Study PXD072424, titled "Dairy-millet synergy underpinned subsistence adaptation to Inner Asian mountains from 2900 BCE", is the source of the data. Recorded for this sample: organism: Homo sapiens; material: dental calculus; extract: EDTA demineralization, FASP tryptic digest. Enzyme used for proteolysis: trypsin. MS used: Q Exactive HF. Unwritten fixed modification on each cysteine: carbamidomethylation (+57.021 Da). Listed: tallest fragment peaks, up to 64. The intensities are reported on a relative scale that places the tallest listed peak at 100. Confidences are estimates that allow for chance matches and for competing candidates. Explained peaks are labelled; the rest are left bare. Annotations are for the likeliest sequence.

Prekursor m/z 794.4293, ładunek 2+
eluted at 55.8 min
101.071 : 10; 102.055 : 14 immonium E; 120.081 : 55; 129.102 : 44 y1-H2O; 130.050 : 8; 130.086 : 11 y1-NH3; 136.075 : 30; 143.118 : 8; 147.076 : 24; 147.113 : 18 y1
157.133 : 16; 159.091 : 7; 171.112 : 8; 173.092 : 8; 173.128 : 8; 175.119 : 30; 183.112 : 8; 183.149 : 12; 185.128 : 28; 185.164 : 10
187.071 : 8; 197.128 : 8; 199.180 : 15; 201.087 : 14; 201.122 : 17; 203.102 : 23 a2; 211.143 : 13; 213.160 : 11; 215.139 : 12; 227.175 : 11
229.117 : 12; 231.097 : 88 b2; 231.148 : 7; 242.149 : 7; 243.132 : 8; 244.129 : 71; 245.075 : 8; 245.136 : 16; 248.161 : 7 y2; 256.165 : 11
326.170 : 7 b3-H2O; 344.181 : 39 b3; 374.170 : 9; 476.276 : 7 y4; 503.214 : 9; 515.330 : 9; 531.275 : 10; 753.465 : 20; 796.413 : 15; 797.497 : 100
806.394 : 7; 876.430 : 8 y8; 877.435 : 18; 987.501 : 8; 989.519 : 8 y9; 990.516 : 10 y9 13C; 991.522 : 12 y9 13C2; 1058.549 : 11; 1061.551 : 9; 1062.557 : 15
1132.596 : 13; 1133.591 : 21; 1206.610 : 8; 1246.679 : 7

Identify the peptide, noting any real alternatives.
TELIAAIAEEADLTK, probability 99%